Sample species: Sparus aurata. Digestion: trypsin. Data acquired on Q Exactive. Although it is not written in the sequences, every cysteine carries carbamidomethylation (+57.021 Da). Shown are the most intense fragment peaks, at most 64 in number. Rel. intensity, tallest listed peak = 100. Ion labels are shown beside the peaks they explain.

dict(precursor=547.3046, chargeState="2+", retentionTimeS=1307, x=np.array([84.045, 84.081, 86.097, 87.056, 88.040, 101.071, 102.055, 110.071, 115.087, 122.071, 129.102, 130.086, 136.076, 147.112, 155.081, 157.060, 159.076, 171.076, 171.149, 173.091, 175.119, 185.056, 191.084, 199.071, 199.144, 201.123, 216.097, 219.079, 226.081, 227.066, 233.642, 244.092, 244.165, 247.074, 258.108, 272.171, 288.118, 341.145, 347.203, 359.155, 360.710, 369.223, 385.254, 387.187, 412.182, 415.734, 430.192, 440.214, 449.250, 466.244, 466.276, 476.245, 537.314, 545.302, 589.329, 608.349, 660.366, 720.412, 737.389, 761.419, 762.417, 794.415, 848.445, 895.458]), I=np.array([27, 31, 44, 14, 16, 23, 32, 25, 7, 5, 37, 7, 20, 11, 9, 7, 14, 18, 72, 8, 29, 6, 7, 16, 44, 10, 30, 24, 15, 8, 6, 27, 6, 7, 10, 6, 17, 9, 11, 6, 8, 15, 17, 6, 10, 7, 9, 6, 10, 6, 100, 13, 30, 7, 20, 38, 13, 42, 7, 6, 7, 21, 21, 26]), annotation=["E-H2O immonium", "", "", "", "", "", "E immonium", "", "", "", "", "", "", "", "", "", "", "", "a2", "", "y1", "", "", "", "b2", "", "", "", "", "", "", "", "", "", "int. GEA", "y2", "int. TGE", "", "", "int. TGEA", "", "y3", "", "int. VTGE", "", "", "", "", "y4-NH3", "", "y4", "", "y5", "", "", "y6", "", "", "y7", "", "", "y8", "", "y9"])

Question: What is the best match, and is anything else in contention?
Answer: VVTGEAAPPPR
Posterior probability: 99%
Another precursor seems to contribute: NESTAIETAR [z=2] - 244.092 [b2], 347.203 [y3], 476.245 [y4], 589.329 [y5], 660.366 [y6], 848.445 [y8]